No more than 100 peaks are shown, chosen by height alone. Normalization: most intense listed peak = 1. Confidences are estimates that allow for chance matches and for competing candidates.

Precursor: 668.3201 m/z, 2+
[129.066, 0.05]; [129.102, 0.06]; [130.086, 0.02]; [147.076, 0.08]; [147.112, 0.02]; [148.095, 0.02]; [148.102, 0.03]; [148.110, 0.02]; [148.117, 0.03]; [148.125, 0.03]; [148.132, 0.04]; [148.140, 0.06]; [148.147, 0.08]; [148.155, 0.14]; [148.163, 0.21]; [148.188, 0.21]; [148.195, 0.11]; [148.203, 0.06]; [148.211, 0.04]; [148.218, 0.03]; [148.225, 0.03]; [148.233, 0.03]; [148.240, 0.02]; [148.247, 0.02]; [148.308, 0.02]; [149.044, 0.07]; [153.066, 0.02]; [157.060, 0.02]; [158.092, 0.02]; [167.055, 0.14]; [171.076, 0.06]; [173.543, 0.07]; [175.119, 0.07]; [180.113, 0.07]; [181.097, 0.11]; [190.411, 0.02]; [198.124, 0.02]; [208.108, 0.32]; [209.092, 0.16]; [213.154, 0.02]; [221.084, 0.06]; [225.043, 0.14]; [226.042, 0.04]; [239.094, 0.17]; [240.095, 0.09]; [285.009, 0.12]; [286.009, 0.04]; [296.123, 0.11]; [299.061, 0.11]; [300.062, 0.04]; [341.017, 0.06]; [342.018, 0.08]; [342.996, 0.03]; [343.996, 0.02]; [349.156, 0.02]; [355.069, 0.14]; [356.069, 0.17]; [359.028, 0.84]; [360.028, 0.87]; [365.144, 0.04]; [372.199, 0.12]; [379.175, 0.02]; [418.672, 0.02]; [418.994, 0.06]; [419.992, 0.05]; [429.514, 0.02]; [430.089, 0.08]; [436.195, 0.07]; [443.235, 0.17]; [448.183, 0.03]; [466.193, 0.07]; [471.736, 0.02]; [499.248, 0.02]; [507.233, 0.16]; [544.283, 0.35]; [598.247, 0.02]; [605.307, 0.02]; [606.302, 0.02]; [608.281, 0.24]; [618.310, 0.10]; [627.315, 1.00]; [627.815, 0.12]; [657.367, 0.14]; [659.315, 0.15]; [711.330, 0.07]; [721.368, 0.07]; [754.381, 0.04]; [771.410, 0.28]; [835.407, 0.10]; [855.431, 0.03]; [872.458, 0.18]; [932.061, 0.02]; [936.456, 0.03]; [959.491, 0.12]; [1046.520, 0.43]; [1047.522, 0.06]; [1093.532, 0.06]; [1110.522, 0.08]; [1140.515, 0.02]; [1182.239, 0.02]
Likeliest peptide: QPSSTNLTAGGM(ox)R
Estimated confidence: 99%
Modified residues: oxidation on M12
Molecular formula: C52H90N18O21S
Theoretical neutral mass: 1334.6249 Da
Explained intensity: 34%
Backbone bonds with an ion: 9 of 12
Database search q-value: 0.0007
Neutral mass: 1334.626 Da
Fragment matches:
* 175.12 = y1
* 379.18 = y3
* 436.20 = y4
* 507.23 = y5
* 608.28 = y6
* 721.37 = y7
* 835.41 = y8
* 936.46 = y9
* 1110.52 = y11
* 158.09 = y1-17
* 372.20 = y4-64
* 443.24 = y5-64
* 544.28 = y6-64
* 657.37 = y7-64
* 771.41 = y8-64
* 872.46 = y9-64
* 959.49 = y10-64
* 1046.52 = y11-64
* 208.11 = b2-18
* 209.09 = b2-17
* 296.12 = b3-17
* 598.25 = b6-17
* 711.33 = b7-17
* 198.12 = a2
* 659.32 = p-18(2+)
* 1047.52 = y11-64 iso1

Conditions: Digested with trypsin. Instrument = Orbitrap Fusion.